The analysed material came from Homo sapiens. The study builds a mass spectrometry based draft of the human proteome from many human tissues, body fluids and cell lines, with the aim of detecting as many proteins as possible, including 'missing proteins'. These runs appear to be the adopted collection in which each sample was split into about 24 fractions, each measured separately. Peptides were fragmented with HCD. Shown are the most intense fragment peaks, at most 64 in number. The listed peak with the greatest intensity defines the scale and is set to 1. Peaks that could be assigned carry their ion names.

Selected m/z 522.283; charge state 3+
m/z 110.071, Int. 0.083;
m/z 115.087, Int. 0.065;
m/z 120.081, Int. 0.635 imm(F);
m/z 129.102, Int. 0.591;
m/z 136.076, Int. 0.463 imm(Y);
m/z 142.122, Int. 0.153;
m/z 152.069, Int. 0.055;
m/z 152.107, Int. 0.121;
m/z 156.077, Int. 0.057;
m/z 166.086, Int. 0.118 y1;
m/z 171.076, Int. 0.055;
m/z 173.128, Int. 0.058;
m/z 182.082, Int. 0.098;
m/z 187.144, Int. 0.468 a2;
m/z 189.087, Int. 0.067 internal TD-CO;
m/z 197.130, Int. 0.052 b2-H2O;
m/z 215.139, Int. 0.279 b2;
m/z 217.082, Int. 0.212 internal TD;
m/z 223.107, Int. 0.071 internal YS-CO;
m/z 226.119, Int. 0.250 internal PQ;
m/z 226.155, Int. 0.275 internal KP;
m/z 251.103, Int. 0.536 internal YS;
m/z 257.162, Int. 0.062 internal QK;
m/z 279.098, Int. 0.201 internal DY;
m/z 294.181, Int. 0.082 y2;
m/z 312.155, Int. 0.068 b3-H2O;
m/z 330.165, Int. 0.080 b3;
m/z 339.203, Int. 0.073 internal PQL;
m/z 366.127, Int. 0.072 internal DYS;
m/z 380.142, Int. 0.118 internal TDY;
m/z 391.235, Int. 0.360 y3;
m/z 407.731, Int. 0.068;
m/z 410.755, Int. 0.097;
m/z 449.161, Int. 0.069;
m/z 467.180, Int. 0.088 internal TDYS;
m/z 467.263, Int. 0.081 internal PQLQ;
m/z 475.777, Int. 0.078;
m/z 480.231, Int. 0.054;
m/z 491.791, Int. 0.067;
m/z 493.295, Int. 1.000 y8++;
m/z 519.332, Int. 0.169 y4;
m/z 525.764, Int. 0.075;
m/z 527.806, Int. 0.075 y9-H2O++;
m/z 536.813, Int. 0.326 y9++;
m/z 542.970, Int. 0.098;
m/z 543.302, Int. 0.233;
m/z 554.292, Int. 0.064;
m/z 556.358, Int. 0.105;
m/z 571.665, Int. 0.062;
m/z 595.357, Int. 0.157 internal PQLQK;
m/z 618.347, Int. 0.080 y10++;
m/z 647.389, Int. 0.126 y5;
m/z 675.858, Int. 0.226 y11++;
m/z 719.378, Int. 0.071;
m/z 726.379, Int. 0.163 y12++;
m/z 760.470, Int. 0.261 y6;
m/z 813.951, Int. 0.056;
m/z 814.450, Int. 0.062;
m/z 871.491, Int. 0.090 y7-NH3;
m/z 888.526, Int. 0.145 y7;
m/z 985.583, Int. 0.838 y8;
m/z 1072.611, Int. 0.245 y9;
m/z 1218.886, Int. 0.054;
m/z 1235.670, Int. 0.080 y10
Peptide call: LTDYSPQLQKPKF
Chance of being right: 99%
Other possibilities: none in contention
PTMs: none
Formula: C73H113N17O21
Explained intensity: 77%
Bond coverage: 12 of 12
Protein match: Ornithine transcarbamylase, mitochondrial (OTC, P00480)
Observed mass: 1563.827 Da
Order taken from the database: none